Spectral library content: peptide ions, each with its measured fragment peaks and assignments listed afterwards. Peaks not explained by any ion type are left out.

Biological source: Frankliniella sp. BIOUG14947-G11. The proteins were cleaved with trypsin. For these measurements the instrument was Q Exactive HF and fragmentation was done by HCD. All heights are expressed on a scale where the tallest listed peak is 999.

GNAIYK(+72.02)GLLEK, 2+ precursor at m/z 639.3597
922.527 / 999 [y7]; 243.109 / 724 [b3]; 172.071 / 477 [b2]; 129.102 / 396 [y1-18]; 559.344 / 284 [y5]
759.458 / 261 [y6]; 136.076 / 245 [imm Y]; 1035.602 / 226 [y8]; 147.113 / 188 [y1]; 461.764 / 135 [y7(2+)]
1106.644 / 135 [y9]; 258.144 / 135 [y2-18]; 276.156 / 100 [y2]
Confidence: strong, 90%

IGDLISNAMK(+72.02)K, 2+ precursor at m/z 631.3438
750.380 / 999 [y6]; 286.139 / 782 [b3]; 863.465 / 505 [y7]; 371.228 / 316 [a4]; 399.223 / 316 [b4]
1148.594 / 303 [y10]; 347.228 / 238 [y2]; 663.349 / 147 [y5]; 147.113 / 125 [y1]; 171.112 / 117 [b2]
1091.578 / 104 [y9]; 549.306 / 101 [y4]; 976.550 / 95 [y8]; 201.123 / 91 [int(IS)]; 229.118 / 83 [int(DL)]
478.268 / 81 [y3]; 129.102 / 65 [y1-18]; 199.180 / 61 [int(LI-28)]; 512.306 / 61 [b5]; 484.312 / 61 [a5]
173.128 / 48 [int(IS-28)]; 130.086 / 40 [y1-17]; 273.119 / 40 [int(SNA)]; 227.175 / 39 [int(LI)]; 258.144 / 36 [a3]
332.163 / 34 [int(MK(+72.02))]; 517.243 / 33 [int(NAMK(+72.02))]; 143.118 / 32 [a2]; 404.159 / 24 [int(SNAM)]; 732.368 / 23 [y6-18]
733.353 / 23 [y6-17]; 342.202 / 22 [int(DLI)]; 581.334 / 22 [b6-18]
Confidence: strong, 90%

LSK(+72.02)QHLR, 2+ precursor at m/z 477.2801
420.738 / 999 [y6(2+)]; 840.469 / 694 [y6]; 553.320 / 514 [y4]; 753.438 / 420 [y5]; 425.262 / 378 [y3]
377.222 / 341 [y5(2+)]; 175.119 / 332 [y1]; 173.129 / 269 [a2]; 288.203 / 224 [y2]; 468.275 / 170 [precursor-18(2+)]
383.229 / 141 [b3-18]; 468.771 / 104 [precursor-17(2+)]; 201.123 / 89 [b2]; 666.357 / 84 [b5]; 822.460 / 75 [y6-18]
288.155 / 75 [int(SK(+72.02))]; 110.072 / 67 [imm H]; 329.182 / 63 [int(K(+72.02)Q)]; 412.228 / 58 [y6-17(2+)]; 823.446 / 56 [y6-17]
411.733 / 51 [y6-18(2+)]; 536.295 / 49 [y4-17]; 638.360 / 48 [a5]; 553.272 / 39 [int(SK(+72.02)QH)]; 401.240 / 34 [b3]
535.311 / 34 [y4-18]; 529.298 / 31 [b4]; 416.214 / 30 [int(SK(+72.02)Q)]; 779.442 / 28 [b6]
Confidence: strong, 90%

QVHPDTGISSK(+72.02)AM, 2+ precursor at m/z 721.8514
221.095 / 999 [y2]; 1004.480 / 832 [b10-18]; 1022.492 / 801 [b10]; 935.456 / 734 [b9]; 150.058 / 658 [y1]
848.421 / 570 [b8]; 602.798 / 520 [b11-18(2+)]; 365.192 / 432 [b3]; 270.144 / 405 [int(ISS-18)]; 1222.597 / 348 [b11]
110.071 / 337 [imm H]; 288.154 / 332 [int(ISS)]; 359.192 / 260 [int(SK(+72.02)A)]; 611.807 / 234 [b11(2+)]; 1293.631 / 230 [b12]
1204.584 / 220 [b11-18]; 421.210 / 211 [y3]; 830.407 / 209 [b8-18]; 272.159 / 186 [int(TGI)]; 347.182 / 170 [b3-18]
1005.469 / 163 [b10-17]; 918.438 / 155 [b9-17]; 1205.571 / 145 [b11-17]; 446.227 / 141 [int(SSK(+72.02)A)]; 831.396 / 138 [b8-17]
917.448 / 135 [b9-18]; 735.343 / 131 [b7]
Confidence: strong, 90%